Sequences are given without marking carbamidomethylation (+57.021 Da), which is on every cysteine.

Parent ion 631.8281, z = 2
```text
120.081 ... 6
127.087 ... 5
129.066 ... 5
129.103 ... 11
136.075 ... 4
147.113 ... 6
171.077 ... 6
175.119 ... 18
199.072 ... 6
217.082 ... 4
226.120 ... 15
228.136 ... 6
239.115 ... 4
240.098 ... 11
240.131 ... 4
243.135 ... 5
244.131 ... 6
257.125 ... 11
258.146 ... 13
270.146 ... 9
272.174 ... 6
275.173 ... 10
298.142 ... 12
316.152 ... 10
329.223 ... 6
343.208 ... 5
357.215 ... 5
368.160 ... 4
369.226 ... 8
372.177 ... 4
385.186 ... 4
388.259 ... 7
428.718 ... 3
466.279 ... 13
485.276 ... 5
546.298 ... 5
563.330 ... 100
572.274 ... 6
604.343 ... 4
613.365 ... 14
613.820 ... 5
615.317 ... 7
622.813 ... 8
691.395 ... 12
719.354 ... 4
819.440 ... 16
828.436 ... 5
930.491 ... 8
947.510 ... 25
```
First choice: [Acetyl]-SSVQQQPPPPR, very strong
Monoisotopic mass: 1261.6415 Da
Error: +0.1 ppm
Cleavages seen: 9 of 10
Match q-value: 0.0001
Protein match: Actin nucleation-promoting factor WASL (WASL, O00401)
Taxon: Homo sapiens
Peak labels:
563.330 → y5
947.510 → y8
175.119 → y1
819.440 → y7
226.120 → int(QP)
466.279 → y4
691.395 → y6
298.142 → b3-H2O
257.125 → int(QQ)
316.152 → b3
622.813 → p-H2O^2+
930.491 → y8-NH3
369.226 → y3
272.174 → y2
199.072 → b2-H2O
228.136 → int(VQ)
572.274 → b5
546.298 → y5-NH3
217.082 → b2
385.186 → int(QQQ)

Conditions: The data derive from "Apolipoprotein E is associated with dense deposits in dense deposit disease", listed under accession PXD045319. Source organism: Homo sapiens. Conditions of this sample: material: laser-microdissected glomeruli (FFPE kidney biopsy). Cleaved with trypsin.